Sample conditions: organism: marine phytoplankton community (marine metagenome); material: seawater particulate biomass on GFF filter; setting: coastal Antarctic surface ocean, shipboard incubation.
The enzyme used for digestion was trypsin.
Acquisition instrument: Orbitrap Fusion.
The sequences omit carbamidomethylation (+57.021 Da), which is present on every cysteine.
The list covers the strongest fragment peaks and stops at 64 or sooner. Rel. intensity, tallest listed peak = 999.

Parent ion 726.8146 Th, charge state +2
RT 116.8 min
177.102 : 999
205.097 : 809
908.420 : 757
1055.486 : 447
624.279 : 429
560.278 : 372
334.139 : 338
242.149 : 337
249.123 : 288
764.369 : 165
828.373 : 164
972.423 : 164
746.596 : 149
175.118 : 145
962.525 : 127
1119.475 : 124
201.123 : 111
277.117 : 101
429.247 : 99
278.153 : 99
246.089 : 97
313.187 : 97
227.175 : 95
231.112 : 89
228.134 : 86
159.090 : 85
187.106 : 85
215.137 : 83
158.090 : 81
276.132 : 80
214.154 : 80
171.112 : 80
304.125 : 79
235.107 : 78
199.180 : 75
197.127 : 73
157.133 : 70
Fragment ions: y1-NH3 = 158.090 | y1 = 175.118 | a2 = 177.102 | b2 = 205.097 | FE-CO internal = 249.123 | FE internal = 277.117 | b3 = 334.139 | y6-CH4SO = 560.278 | y6 = 624.279 | y8-CH4SO = 764.369 | y8 = 828.373 | y10-CH4SO = 908.420 | y10 = 972.423 | y11-CH4SO = 1055.486 | y11 = 1119.475
Best candidate: GFEFGSGFGGTSM[Oxidation]R
Reliability: 0.90
Lower-ranked matches: none close
PTMs: oxidation on M13
Calculated monoisotopic mass: 1451.6140 Da
Intensity explained: 70%
Backbone bonds with an ion: 6 of 13
Measured neutral mass: 1451.615 Da
Order not shown by the fragments: G1-F2, G5-S6, G7-F8, G9-M13